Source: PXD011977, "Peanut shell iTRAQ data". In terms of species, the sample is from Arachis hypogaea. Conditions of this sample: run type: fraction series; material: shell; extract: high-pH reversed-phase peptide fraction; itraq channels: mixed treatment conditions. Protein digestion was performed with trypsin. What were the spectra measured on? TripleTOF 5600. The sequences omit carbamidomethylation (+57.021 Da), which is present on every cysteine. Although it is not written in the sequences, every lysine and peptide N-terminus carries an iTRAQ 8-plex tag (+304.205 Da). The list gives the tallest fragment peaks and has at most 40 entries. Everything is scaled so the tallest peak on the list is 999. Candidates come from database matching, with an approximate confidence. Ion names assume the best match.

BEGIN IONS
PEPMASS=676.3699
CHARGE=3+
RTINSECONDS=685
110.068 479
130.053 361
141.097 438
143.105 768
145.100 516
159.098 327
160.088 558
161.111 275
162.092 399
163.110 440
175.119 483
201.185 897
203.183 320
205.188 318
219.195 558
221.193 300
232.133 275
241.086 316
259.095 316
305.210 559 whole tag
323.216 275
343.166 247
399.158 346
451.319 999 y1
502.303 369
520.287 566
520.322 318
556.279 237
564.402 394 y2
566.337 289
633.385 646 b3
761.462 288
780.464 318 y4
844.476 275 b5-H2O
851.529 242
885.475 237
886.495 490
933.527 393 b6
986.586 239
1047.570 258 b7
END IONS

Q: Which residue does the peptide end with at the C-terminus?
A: K, that is, lysine.

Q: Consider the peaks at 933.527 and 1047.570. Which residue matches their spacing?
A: gap=114.043; residue=asparagine (N); residue mass=114.043

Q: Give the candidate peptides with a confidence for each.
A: SQLQTANEASEIK (99%)